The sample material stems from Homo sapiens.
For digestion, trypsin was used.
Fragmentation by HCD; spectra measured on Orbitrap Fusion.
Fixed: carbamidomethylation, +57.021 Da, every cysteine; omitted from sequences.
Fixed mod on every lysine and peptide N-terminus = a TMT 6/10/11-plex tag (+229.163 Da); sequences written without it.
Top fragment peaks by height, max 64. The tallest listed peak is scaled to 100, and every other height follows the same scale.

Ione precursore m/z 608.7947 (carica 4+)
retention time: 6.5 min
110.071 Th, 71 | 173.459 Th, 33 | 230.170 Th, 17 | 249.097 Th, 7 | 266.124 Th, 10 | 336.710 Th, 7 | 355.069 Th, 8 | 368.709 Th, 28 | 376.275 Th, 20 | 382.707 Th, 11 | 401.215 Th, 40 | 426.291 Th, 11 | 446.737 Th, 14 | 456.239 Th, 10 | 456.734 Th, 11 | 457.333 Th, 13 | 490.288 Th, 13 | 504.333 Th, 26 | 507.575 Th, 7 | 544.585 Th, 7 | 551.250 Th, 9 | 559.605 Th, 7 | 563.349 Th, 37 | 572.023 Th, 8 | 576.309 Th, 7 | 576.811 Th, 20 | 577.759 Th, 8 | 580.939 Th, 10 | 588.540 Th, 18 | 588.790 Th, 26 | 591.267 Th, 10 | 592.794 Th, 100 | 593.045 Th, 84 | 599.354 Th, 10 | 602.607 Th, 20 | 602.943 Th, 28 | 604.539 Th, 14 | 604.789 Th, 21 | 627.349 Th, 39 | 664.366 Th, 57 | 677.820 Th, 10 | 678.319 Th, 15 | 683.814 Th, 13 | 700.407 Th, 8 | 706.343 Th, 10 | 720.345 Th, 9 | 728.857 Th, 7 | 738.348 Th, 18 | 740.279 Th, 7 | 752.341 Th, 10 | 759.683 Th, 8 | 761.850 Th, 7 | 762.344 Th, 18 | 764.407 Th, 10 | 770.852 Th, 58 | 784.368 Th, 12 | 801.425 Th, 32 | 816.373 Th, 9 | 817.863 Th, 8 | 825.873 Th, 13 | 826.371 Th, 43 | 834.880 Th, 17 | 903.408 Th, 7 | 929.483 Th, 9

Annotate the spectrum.
110.071 is immonium H | 230.170 is tag ion | 266.124 is int(HQ) | 376.275 is y1 | 382.707 is b4++ | 401.215 is y4++ | 426.291 is b2-CH4SO | 446.737 is b5++ | 456.734 is y5-NH3++ | 490.288 is b2 | 504.333 is y2 | 544.585 is b12+++ | 563.349 is b3-CH4SO | 592.794 is precursor-CH4SO++++ | 593.045 is precursor-CH4SO++++ M+1 | 599.354 is a3 | 602.607 is y13+++ | 602.943 is y13+++ M+1 | 604.539 is precursor-NH3++++ | 604.789 is precursor-NH3++++ M+1 | 627.349 is b3 | 664.366 is y3 | 677.820 is y9++ | 678.319 is y9++ M+1 | 683.814 is b10++ | 700.407 is b4-CH4SO | 752.341 is b11++ | 761.850 is y11-H2O++ | 762.344 is y11-NH3++ | 764.407 is b4 | 770.852 is y11++ | 801.425 is y4 | 816.373 is b12++ | 825.873 is y12-H2O++ | 826.371 is y12-NH3++ | 834.880 is y12++ | 903.408 is y13++ | 929.483 is y5

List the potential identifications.
1. LM(+15.99)HHQGECAGHQHCQK (high)

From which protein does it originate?
F-actin-capping protein subunit alpha-3 (CAPZA3, Q96KX2), residues 43 to 58.

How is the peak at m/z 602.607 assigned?
For m/z 602.607, the assignment is y13+++: the last 13 residues (HQGECAGHQHCQK), charge 3+.

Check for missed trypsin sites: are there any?
Zero missed sites.